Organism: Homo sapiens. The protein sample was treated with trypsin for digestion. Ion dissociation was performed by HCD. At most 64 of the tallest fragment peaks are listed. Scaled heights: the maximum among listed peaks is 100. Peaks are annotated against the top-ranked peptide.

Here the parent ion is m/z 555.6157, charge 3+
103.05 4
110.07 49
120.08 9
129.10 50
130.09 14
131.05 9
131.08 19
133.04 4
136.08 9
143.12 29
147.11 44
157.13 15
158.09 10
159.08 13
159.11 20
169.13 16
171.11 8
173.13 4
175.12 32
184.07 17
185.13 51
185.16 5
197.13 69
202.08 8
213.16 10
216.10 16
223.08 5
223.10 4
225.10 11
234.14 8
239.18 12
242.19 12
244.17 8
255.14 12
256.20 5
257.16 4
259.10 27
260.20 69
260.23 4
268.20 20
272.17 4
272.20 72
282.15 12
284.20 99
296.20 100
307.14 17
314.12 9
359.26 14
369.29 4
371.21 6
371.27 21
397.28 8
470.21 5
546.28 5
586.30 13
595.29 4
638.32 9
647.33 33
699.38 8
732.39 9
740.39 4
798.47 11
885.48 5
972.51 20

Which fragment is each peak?
y1 +K = 147.11 | y2 +S = 234.14 | y5 +SQH = 586.30 | y6 +I = 699.38 | y8 +SV = 885.48 | y9 +S = 972.51 | y12 2+ +PSH = 647.33 | y14 2+ +GL = 732.39 | b1 +(carb)-S = 131.05 | b2 +A = 202.08 | b3 +G = 259.10 | y1-H2O = 129.10 | y1-NH3 = 130.09 | y10-H2O 2+ = 546.28 | y12-H2O 2+ = 638.32 | b2-H2O = 184.07 | a1 = 103.05 | PSHSSV internal = 595.29 | immonium H = 110.07

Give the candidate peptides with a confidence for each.
(carb)-SAGLPSHSSVISQHSK [99%]